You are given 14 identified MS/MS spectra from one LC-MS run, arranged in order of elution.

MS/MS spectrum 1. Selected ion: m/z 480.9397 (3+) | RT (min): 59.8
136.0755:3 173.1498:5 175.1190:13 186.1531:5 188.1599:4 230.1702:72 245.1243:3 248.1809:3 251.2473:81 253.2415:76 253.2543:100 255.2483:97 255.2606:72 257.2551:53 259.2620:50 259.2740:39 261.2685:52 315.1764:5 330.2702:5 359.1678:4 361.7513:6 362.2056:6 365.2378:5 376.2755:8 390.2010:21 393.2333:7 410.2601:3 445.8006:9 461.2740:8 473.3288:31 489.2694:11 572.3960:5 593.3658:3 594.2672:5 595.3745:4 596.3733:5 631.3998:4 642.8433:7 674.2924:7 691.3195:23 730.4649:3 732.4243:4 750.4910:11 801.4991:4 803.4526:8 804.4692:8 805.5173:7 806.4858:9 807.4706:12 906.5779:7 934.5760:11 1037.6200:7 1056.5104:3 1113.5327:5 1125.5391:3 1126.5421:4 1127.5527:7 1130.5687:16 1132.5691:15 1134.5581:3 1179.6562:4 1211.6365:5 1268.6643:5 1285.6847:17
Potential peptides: {"[+229.1629]-YK[+229.1629]PSMNSR": "strong, 90%"}
Protein match: VWFD domain-containing protein (MGAL_10B075027, A0A8B6DL53) | Measured neutral mass: 1439.797 Da
Ion assignments:
ion	m/z
y1	175.1190
y5	594.2672
y6	691.3195
b1	393.2333
b2	750.4910
b4	934.5760
b6	1179.6562
y2-NH3	245.1243
y3-NH3	359.1678
y6-NH3	674.2924
a1	365.2378
a4	906.5779
immonium Y	136.0755
intact tag	230.1702

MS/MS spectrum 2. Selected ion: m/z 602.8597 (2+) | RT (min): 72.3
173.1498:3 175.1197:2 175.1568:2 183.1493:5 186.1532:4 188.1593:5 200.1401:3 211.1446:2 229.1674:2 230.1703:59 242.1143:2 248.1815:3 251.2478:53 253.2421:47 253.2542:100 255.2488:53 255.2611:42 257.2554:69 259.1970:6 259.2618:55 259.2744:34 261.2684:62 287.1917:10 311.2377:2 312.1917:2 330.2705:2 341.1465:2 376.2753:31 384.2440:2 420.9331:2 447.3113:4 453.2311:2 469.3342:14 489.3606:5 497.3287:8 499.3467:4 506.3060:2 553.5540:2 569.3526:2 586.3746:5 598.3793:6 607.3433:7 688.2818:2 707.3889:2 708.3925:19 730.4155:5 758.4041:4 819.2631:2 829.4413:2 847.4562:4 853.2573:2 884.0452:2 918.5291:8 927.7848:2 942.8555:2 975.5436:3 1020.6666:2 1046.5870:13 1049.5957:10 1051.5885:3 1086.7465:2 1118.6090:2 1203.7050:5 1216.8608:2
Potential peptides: {"[+229.1629]-GPITC[+57.0215]AK[+229.1629]": "strong, 90%"}
Protein match: Cleavage stimulation factor 50 kDa subunit (MGAL_10B050258, A0A8B6HE67) | Measured neutral mass: 1203.705 Da
Ion assignments:
ion	m/z
y1	376.2753
y2	447.3113
y3	607.3433
y4	708.3925
y6	918.5291
b1	287.1917
b2	384.2440
b3	497.3287
b4	598.3793
b5	758.4041
b6	829.4413
a1	259.1970
a3	469.3342
a5	730.4155
intact tag	230.1703

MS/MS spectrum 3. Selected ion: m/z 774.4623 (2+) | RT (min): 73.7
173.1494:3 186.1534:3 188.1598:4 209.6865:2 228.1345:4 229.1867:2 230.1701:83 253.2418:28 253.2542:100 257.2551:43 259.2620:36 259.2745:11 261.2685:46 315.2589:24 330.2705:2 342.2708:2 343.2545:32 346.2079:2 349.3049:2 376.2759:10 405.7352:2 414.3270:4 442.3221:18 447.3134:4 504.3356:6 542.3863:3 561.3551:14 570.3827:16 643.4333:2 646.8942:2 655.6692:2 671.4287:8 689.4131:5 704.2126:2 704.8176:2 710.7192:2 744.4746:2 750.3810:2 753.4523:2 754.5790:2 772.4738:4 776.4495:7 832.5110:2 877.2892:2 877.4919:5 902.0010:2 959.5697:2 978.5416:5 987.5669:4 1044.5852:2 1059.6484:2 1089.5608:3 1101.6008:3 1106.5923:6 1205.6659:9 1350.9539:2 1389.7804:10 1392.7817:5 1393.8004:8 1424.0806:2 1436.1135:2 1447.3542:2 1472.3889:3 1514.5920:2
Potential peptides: {"[+229.1629]-IVQTTSQGGAK[+229.1629]": "very strong, 99%"}
Protein match: Dynein heavy chain 1, cytosolic (MGAL_10B028898, A0A8B6BRE7) | Measured neutral mass: 1546.910 Da
Ion assignments:
ion	m/z
y1	376.2759
y2	447.3134
y3	504.3356
y4	561.3551
y5	689.4131
y6	776.4495
y7	877.4919
y8	978.5416
y9	1106.5923
y10	1205.6659
b1	343.2545
b2	442.3221
b3	570.3827
b4	671.4287
b5	772.4738
b7	987.5669
b8	1044.5852
b9	1101.6008
a1	315.2589
a2	414.3270
a3	542.3863
a4	643.4333
a7	959.5697
intact tag	230.1701

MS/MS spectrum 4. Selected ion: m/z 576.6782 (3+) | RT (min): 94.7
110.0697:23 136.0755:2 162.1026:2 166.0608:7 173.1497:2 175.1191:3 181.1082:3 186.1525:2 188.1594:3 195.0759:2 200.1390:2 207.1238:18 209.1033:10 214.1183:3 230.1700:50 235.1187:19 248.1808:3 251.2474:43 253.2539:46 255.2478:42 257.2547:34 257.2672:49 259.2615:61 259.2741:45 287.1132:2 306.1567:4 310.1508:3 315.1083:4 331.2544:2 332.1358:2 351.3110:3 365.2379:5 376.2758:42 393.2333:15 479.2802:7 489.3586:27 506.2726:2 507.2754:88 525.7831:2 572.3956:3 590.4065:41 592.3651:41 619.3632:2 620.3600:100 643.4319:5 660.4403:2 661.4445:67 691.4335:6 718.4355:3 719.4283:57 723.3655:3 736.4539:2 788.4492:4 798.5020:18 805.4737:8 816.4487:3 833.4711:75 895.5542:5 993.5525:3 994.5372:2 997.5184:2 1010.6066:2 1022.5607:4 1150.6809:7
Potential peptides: {"[+229.1629]-YNLVNPHATIK[+229.1629]": "very strong, 99%"}
Measured neutral mass: 1727.013 Da
Ion assignments:
ion	m/z
y1	376.2758
y2	489.3586
y3	590.4065
y4	661.4445
y5	798.5020
y6	895.5542
b1	393.2333
b2	507.2754
b3	620.3600
b4	719.4283
b5	833.4711
y3-H2O	572.3956
y4-H2O	643.4319
b5-NH3	816.4487
b7-NH3^2	525.7831
a1	365.2379
a2	479.2802
a3	592.3651
a4	691.4335
a5	805.4737
internal-HA-CO	181.1082
internal-PH-CO	207.1238
internal-HA	209.1033
internal-VN	214.1183
internal-PH	235.1187
internal-PHA	306.1567
internal-HAT	310.1508
immonium H	110.0697
immonium Y	136.0755
intact tag	230.1700

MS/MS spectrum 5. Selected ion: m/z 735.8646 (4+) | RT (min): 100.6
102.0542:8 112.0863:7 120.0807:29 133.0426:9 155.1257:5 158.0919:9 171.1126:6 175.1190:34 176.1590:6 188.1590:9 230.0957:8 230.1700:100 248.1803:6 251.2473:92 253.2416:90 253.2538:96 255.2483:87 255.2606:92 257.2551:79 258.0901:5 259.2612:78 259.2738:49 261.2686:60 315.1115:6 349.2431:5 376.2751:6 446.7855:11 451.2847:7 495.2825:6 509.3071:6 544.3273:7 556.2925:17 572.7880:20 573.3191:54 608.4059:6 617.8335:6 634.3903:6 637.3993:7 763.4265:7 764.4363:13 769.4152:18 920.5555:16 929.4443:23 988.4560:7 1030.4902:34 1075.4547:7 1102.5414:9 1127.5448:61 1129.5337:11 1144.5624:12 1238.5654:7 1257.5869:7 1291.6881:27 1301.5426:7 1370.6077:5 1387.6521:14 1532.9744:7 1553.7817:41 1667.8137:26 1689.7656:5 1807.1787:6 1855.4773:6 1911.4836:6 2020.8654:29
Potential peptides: {"[+229.1629]-FGK[+229.1629]EPC[+57.0215]GGFDNEPTC[+57.0215]GRPLGMR": "strong, 90%"}
Protein match: Strictosidine synthase conserved region domain-containing protein (MGAL_10B056533, A0A8B6FWT2) | Measured neutral mass: 2939.429 Da
Ion assignments:
ion	m/z
y1	175.1190
y5	573.3191
y10	1144.5624
y10^2	572.7880
y12	1387.6521
y18	2020.8654
y19^2	1075.4547
b4	920.5555
b5^2	509.3071
b7^2	617.8335
b8	1291.6881
b10	1553.7817
b11	1667.8137
y1-NH3	158.0919
y5-NH3	556.2925
y7-NH3	769.4152
y8-NH3	929.4443
y9-NH3	1030.4902
y10-NH3	1127.5448
y12-NH3	1370.6077
a1	349.2431
internal-PC[+57.0215]G	315.1115
internal-GK[+229.1629]E	544.3273
immonium E	102.0542
immonium R-NH3	112.0863
immonium F	120.0807
immonium C(cam)	133.0426
intact tag	230.1700

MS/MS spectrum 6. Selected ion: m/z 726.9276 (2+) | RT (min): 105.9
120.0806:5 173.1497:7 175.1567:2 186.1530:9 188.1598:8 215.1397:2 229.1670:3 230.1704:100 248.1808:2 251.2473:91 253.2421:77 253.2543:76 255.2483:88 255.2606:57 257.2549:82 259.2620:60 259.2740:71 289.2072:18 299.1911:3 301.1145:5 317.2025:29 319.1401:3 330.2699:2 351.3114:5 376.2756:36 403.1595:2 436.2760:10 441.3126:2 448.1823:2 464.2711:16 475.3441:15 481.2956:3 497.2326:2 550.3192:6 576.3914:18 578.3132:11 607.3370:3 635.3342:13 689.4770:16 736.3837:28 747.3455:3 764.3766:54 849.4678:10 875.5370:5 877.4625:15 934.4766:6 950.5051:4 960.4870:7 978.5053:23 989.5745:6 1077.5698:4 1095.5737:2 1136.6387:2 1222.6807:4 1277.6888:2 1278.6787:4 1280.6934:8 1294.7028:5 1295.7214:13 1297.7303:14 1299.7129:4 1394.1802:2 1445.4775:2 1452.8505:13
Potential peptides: {"[+229.1629]-SFNGELTVK[+229.1629]": "very strong, 99%"}
Measured neutral mass: 1451.841 Da
Ion assignments:
ion	m/z
y1	376.2756
y2	475.3441
y3	576.3914
y4	689.4770
y6	875.5370
y7	989.5745
y8	1136.6387
b1	317.2025
b2	464.2711
b3	578.3132
b4	635.3342
b5	764.3766
b6	877.4625
b7	978.5053
b8	1077.5698
b5-NH3	747.3455
b7-H2O	960.4870
a1	289.2072
a2	436.2760
a3	550.3192
a4	607.3370
a5	736.3837
a6	849.4678
parent	1452.8505
internal-NGE	301.1145
internal-FNG	319.1401
internal-FNGE	448.1823
immonium F	120.0806
intact tag	230.1704

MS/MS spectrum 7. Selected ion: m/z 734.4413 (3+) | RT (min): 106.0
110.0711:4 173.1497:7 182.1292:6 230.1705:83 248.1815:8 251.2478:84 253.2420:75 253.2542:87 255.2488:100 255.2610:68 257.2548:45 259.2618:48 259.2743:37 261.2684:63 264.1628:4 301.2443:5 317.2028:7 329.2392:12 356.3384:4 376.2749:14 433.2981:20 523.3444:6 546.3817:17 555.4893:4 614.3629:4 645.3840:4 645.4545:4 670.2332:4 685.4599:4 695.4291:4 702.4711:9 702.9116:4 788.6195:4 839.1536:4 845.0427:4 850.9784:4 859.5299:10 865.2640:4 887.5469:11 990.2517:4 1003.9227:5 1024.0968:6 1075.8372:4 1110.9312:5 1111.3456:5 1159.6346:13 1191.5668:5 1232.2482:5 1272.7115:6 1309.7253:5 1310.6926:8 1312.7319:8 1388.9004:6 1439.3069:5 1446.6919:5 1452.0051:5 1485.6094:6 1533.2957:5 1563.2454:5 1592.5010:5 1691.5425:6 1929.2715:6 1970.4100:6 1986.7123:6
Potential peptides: {"[+229.1629]-VLTK[+229.1629]DSPDGQGVLGK[+229.1629]": "strong, 90%"}
Protein match: Adenylate kinase (MGAL_10B014075, A0A8B6GKD6) | Measured neutral mass: 2200.302 Da
Ion assignments:
ion	m/z
y1	376.2749
y2	433.2981
y3	546.3817
y4	645.4545
y5	702.4711
y7	887.5469
b1	329.2392
a1	301.2443
intact tag	230.1705

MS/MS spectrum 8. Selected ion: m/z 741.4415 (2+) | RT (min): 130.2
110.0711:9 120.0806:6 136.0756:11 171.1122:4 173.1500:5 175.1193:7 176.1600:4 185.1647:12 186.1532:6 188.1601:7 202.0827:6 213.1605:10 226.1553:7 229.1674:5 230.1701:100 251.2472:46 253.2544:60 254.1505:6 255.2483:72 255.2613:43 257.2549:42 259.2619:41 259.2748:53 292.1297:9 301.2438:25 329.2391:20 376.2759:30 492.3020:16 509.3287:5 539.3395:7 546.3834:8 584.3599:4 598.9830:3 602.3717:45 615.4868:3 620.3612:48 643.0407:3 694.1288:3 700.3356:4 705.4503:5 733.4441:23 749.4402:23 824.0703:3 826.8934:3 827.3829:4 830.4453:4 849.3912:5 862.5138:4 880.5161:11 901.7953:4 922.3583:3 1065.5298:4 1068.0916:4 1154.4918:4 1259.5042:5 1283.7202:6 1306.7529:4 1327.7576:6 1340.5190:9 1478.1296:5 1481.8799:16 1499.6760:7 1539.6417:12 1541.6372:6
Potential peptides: {"[+229.1629]-VYQIFPEK[+229.1629]": "very strong, 99%"}
Protein match: Programmed cell death 8 (Apoptosis-inducing factor) (MGAL_10B067766, A0A8B6CT11) | Measured neutral mass: 1480.868 Da
Ion assignments:
ion	m/z
y1	376.2759
y3	602.3717
y4	749.4402
b1	329.2391
b2	492.3020
b3	620.3612
b4	733.4441
b5	880.5161
y3-H2O	584.3599
a1	301.2438
a4	705.4503
parent	1481.8799
immonium F	120.0806
immonium Y	136.0756
intact tag	230.1701

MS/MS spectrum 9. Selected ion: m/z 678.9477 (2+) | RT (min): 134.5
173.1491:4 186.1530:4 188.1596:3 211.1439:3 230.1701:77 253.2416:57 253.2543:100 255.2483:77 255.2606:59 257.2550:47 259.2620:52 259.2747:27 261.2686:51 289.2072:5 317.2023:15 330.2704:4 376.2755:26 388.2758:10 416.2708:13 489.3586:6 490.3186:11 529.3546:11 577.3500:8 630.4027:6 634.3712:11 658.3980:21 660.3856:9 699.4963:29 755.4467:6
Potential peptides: {"[+229.1629]-SVLEPLLK[+229.1629]": "very strong, 99%"}
Protein match: Dystonin (MGAL_10B005240, A0A8B6H9N8) | Measured neutral mass: 1355.881 Da
Ion assignments:
ion	m/z
y1	376.2755
y2	489.3586
y4	699.4963
b1	317.2023
b2	416.2708
b3	529.3546
b4	658.3980
b5	755.4467
a1	289.2072
a2	388.2758
a4	630.4027
intact tag	230.1701

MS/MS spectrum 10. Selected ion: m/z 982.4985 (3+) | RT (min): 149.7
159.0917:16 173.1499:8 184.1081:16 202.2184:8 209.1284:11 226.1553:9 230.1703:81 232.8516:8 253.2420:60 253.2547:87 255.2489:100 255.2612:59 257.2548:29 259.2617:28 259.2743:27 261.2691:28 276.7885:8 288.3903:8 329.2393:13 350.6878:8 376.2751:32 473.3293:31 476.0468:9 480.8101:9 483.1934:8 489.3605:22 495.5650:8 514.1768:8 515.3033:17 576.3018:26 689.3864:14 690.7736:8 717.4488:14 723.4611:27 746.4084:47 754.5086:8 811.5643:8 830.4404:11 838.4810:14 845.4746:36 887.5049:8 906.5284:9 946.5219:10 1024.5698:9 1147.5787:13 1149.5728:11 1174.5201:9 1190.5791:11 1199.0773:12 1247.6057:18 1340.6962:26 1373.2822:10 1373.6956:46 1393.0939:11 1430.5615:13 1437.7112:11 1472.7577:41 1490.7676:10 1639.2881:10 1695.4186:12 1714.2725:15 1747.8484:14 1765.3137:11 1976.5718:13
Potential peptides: {"[+229.1629]-VSC[+57.0215]LGVSPDGTALC[+57.0215]TGSWDYTLK[+229.1629]": "strong, 90%"}
Protein match: Guanine nucleotide-binding protein subunit beta-5 (MGAL_10B053318, A0A8B6DWF5) | Measured neutral mass: 2944.474 Da
Ion assignments:
ion	m/z
y1	376.2751
y2	489.3605
b1	329.2393
b3	576.3018
b4	689.3864
b5	746.4084
b6	845.4746
b12	1373.6956
b15	1747.8484
immonium W	159.0917
intact tag	230.1703

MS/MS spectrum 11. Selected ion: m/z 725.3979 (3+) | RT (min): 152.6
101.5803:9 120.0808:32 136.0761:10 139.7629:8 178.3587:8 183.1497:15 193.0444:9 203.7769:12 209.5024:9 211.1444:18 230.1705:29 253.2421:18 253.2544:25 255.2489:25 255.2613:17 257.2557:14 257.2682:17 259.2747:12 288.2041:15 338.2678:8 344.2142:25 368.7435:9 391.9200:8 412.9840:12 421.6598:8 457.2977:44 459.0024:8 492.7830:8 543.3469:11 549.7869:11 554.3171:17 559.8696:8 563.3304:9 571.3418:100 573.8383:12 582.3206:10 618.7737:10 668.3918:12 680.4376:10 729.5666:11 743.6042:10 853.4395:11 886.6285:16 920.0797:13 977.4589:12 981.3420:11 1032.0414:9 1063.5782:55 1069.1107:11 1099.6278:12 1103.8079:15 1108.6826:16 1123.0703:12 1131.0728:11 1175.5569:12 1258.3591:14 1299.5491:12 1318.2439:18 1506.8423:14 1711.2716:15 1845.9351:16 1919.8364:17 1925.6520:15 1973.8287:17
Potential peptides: {"[+229.1629]-NLNPPQFAPLTYTAEIR": "strong, 90%"}
Protein match: Protocadherin Fat 4 (MGAL_10B063064, A0A8B6DLH2) | Measured neutral mass: 2173.172 Da
Ion assignments:
ion	m/z
y2	288.2041
y7	853.4395
y9	1063.5782
b1	344.2142
b2	457.2977
b3	571.3418
b4	668.3918
b3-NH3	554.3171
a3	543.3469
immonium F	120.0808
immonium Y	136.0761
intact tag	230.1705

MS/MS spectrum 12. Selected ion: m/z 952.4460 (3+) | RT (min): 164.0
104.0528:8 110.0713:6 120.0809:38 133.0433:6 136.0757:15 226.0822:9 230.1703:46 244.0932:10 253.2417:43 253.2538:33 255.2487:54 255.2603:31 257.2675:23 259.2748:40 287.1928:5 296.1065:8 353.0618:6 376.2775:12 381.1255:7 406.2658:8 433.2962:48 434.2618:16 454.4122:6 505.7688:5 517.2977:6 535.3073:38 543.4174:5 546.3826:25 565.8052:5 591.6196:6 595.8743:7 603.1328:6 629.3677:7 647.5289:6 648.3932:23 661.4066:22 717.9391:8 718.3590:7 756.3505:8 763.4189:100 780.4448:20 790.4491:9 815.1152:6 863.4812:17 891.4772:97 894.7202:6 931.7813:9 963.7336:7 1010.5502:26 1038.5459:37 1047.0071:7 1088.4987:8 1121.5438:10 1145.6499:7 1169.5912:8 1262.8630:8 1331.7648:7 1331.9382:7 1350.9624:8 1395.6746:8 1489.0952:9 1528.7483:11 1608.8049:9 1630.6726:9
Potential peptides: {"[+229.1629]-GFTLDQFMNQC[+57.0215]YGNC[+57.0215]EDLGK[+229.1629]": "very strong, 99%"}
Protein match: 2-oxoisovalerate dehydrogenase subunit alpha (MGAL_10B037925, A0A8B6FVV4) | Measured neutral mass: 2854.316 Da
Ion assignments:
ion	m/z
y1	376.2775
y2	433.2962
y3	546.3826
y4	661.4066
y5	790.4491
y8	1121.5438
b1	287.1928
b2	434.2618
b3	535.3073
b4	648.3932
b5	763.4189
b6	891.4772
b7	1038.5459
b8	1169.5912
b3-H2O	517.2977
a2	406.2658
a6	863.4812
a7	1010.5502
internal-DQ	244.0932
internal-C[+57.0215]YG	381.1255
immonium M	104.0528
immonium F	120.0809
immonium C(cam)	133.0433
immonium Y	136.0757
intact tag	230.1703

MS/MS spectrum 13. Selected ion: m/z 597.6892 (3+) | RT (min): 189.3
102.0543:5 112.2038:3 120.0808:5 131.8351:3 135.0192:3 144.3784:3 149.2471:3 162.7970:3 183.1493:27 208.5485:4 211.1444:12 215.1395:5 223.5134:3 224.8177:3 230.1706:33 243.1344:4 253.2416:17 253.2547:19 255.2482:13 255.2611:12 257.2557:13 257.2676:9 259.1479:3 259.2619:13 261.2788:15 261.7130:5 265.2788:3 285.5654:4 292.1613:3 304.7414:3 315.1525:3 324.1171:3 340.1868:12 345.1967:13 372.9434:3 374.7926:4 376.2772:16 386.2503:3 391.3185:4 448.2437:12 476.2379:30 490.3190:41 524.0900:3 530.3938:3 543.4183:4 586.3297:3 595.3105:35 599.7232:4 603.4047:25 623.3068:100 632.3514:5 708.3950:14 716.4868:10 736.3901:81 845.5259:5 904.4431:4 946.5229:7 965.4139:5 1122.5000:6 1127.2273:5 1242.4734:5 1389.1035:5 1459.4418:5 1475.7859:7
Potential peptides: {"[+229.1629]-DMFIPIELLNK[+229.1629]": "very strong, 99%"}
Protein match: CD109 antigen (MGAL_10B009140, A0A8B6GYA0) | Measured neutral mass: 1790.046 Da
Ion assignments:
ion	m/z
y1	376.2772
y2	490.3190
y3	603.4047
y4	716.4868
y5	845.5259
b1	345.1967
b2	476.2379
b3	623.3068
b4	736.3901
b6	946.5229
a2	448.2437
a3	595.3105
a4	708.3950
internal-IP-CO	183.1493
internal-IP	211.1444
internal-IE-CO	215.1395
internal-IE	243.1344
internal-PIE	340.1868
immonium E	102.0543
immonium F	120.0808
intact tag	230.1706

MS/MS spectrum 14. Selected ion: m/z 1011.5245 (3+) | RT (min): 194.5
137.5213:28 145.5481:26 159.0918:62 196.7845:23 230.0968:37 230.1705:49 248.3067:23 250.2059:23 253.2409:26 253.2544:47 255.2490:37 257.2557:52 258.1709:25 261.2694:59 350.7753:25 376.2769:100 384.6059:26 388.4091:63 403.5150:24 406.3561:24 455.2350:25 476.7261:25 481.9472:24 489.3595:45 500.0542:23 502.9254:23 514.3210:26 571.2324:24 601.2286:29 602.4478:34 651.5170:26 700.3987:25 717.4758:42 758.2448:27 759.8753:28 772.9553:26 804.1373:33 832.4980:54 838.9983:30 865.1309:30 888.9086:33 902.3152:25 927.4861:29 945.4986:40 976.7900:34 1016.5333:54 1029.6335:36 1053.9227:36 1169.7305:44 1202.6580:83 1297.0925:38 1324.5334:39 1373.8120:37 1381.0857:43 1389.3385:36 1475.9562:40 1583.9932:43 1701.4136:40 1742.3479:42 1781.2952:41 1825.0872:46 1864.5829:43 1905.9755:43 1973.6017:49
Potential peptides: {"[+229.1629]-GLNWGTSAIGNAEWSGPC[+57.0215]LDDLLK[+229.1629]": "strong, 90%"}
Protein match: Sulfite oxidase (MGAL_10B073929, A0A8B6CNQ4) | Measured neutral mass: 3031.552 Da
Ion assignments:
ion	m/z
y1	376.2769
y2	489.3595
y3	602.4478
y4	717.4758
y5	832.4980
y8	1202.6580
b3	514.3210
b4	700.3987
b7	945.4986
b8	1016.5333
b7-H2O	927.4861
internal-PC[+57.0215]LDD	601.2286
immonium W	159.0918
intact tag	230.1705

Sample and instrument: Sample from Mytilus galloprovincialis. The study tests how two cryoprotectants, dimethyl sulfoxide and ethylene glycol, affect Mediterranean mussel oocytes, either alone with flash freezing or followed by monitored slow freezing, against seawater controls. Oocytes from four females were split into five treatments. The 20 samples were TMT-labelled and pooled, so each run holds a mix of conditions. Recorded for this sample: material: oocytes; multiplexed conditions: seawater control, DMSO 1.5 M, ethylene glycol 1.5 M, each cryoprotectant with flash freezing or monitored slow freezing; fraction: 6. Peptides were produced with trypsin as the protease. Which instrument? LTQ Orbitrap Elite.